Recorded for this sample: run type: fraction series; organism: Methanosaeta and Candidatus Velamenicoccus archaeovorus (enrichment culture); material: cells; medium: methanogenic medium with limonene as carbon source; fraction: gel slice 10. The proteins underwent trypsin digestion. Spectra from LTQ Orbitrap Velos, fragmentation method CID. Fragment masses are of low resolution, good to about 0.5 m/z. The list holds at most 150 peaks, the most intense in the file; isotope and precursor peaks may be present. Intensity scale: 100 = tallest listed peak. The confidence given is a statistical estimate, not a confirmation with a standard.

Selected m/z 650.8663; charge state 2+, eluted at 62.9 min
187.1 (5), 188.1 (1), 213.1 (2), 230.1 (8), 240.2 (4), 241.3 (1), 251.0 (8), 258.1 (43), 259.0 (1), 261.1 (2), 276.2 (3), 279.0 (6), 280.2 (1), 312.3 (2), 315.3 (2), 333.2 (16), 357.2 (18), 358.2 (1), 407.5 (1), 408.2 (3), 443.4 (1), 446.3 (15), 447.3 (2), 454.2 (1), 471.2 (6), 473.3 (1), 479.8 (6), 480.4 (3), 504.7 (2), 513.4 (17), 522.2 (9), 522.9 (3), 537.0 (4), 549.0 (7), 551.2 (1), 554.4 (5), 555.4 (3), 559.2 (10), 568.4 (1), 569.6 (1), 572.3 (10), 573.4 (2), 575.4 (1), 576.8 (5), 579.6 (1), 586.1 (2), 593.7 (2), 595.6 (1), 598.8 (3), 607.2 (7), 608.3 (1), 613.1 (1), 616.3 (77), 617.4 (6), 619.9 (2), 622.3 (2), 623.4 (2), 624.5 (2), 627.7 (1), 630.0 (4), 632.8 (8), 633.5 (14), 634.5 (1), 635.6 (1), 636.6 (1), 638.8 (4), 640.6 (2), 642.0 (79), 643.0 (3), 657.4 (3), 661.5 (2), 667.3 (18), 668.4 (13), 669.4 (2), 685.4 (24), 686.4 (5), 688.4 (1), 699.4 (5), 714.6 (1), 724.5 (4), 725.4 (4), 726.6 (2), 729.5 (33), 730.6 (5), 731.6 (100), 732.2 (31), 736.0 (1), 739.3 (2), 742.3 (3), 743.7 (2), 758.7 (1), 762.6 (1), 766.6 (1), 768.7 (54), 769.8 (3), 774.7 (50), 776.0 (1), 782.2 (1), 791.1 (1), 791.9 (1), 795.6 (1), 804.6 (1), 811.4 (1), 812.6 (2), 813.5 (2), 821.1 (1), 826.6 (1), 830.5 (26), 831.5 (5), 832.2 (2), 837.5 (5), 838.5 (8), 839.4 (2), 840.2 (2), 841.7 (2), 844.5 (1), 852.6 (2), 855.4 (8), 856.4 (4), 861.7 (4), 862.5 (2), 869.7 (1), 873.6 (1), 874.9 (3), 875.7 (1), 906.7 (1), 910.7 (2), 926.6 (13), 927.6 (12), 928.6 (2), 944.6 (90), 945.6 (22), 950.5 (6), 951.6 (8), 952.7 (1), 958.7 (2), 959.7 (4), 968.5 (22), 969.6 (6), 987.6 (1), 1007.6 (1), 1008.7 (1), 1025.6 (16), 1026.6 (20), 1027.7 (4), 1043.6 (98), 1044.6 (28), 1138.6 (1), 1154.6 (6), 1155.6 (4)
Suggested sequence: AWVNTLGLLGEK, confident, 99%
Modified residues: none
Precursor error: -0.5 ppm
Bonds covered: 10 of 11
Measured neutral mass: 1299.718 Da
Fragment matches: 1043.6 (y10), 944.6 (y9), 642.0 (precursor-H2O++), 616.3 (y6), 258.1 (b2), 729.5 (y7), 1044.6 (y10 iso1), 830.5 (y8), 685.4 (b6), 968.5 (b9), 945.6 (y9 iso1), 1026.6 (y10-NH3), 357.2 (b3), 667.3 (b6-H2O), 513.4 (y10-H2O++), 1025.6 (b10), 333.2 (y3), 446.3 (y4), 926.6 (y9-H2O), 559.2 (y5), 572.3 (b5), 522.2 (y10++), 838.5 (b8-NH3), 951.6 (b9-NH3), 855.4 (b8), 230.1 (a2), 617.4 (y6 iso1), 1154.6 (b11), 950.5 (b9-H2O), 969.6 (b9 iso1), 471.2 (b4), 837.5 (b8-H2O), 730.6 (y7 iso1), 831.5 (y8 iso1), 686.4 (b6 iso1), 554.4 (b5-H2O), 725.4 (b7-NH3), 240.2 (b2-H2O), 724.5 (b7-H2O), 1027.7 (y10-NH3 iso1), 856.4 (b8 iso1), 1155.6 (b11 iso1), 742.3 (b7), 276.2 (y2), 839.4 (b8-NH3 iso1), 573.4 (b5 iso1), 812.6 (y8-H2O), 726.6 (b7-NH3 iso1), 447.3 (y4 iso1), 358.2 (b3 iso1), 952.7 (b9-NH3 iso1)